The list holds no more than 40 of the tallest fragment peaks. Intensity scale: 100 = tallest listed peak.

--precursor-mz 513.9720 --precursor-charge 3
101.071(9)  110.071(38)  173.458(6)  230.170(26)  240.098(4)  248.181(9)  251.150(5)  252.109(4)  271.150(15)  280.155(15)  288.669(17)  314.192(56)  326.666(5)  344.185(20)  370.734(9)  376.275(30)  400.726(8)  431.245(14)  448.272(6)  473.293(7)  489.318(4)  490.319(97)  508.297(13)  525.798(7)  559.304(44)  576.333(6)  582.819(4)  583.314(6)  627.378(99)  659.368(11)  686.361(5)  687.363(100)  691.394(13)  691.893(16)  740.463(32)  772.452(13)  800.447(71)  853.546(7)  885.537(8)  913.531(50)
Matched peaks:
- 687.363: b5
- 627.378: y3
- 490.319: y2
- 800.447: b6
- 314.192: y3 2+
- 913.531: b7
- 559.304: b4
- 110.071: immonium H
- 740.463: y4
- 376.275: y1
- 230.170: tag ion
- 431.245: b3
- 508.297: p-NH3 3+
- 772.452: a6
- 659.368: a5
- 370.734: y4 2+
- 101.071: immonium Q
- 885.537: a7
- 525.798: b8 2+
- 473.293: y2-NH3
- 853.546: y5
- 251.150: internal LH
- 252.109: internal HN
- 582.819: b9 2+
Leading candidate: (tmt)-GGSQQLLHNK(tmt) (very high)
Calculated mass: 1538.8935 Da
Precursor mass error: +0.5 ppm
Bond coverage: 7 of 9
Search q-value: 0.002
Organism: Homo sapiens
Observed mass: 1538.894 Da
Peptide ends: one end was not made by the enzyme
Order not shown by the fragments: G1-S3

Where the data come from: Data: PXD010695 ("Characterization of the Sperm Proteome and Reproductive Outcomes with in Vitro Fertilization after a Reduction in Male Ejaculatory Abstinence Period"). The sample comes from Homo sapiens. The sample: material: sperm from semen; clinical group: normal. The digest was prepared with trypsin. For these measurements the instrument was Orbitrap Fusion and fragmentation was done by HCD.